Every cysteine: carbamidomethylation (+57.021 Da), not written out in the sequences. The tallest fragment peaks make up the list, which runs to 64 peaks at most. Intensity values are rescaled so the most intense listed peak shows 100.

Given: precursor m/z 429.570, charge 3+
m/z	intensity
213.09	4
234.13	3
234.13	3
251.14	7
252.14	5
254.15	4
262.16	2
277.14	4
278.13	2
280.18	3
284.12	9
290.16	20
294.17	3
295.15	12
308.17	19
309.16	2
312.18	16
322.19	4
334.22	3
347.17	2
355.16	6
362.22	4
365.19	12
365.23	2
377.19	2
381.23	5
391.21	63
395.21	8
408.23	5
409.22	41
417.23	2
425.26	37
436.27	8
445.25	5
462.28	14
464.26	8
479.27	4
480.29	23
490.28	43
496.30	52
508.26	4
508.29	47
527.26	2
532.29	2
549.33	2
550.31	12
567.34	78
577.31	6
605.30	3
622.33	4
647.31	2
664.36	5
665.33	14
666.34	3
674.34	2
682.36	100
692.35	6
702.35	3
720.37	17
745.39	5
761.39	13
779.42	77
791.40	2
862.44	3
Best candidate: HGLTVPDAALHR
Match probability: 99%
Could also be: n/a
Molecular formula: C56H91N19O16
Calculated monoisotopic mass: 1285.6891 Da
Bond coverage: 8 of 11
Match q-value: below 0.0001
From protein: Tryptophan 2,3-dioxygenase (kynA, Q9A4E8)
Taxon: Caulobacter vibrioides
Measured neutral mass: 1285.688 Da
Order not shown by the fragments: H1-L3, H11-R12
Peak assignments:
213.09	4	int(PD)
234.13	3	unassigned
234.13	3	unassigned
251.14	7	unassigned
252.14	5	unassigned
254.15	4	unassigned
262.16	2	unassigned
277.14	4	unassigned
278.13	2	unassigned
280.18	3	a3
284.12	9	int(PDA)
290.16	20	b3-H2O
294.17	3	b6-H2O 2+
295.15	12	y2-NH3
308.17	19	b3
309.16	2	unassigned
312.18	16	y2
322.19	4	int(ALH)
334.22	3	unassigned
347.17	2	unassigned
355.16	6	int(PDAA)
362.22	4	unassigned
365.19	12	unassigned
365.23	2	unassigned
377.19	2	unassigned
381.23	5	a4
391.21	63	b4-H2O
395.21	8	unassigned
408.23	5	y3-NH3
409.22	41	b4
417.23	2	unassigned
425.26	37	y3
436.27	8	unassigned
445.25	5	unassigned
462.28	14	unassigned
464.26	8	unassigned
479.27	4	y4-NH3
480.29	23	a5
490.28	43	unassigned
496.30	52	y4
508.26	4	unassigned
508.29	47	b5
527.26	2	unassigned
532.29	2	unassigned
549.33	2	unassigned
550.31	12	y5-NH3
567.34	78	y5
577.31	6	unassigned
605.30	3	int(PDAALH)
622.33	4	unassigned
647.31	2	unassigned
664.36	5	y6-H2O
665.33	14	y6-NH3
666.34	3	unassigned
674.34	2	unassigned
682.36	100	y6
692.35	6	unassigned
702.35	3	b7-H2O
720.37	17	b7
745.39	5	unassigned
761.39	13	unassigned
779.42	77	y7
791.40	2	b8
862.44	3	b9

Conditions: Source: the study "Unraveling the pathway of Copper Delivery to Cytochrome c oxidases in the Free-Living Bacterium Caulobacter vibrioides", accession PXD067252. Species sampled: Caulobacter vibrioides NA1000. Sample conditions: strain: NA1000; material: whole cells. The digesting enzyme was trypsin. The mass spectrometer used for acquisition was timsTOF Pro.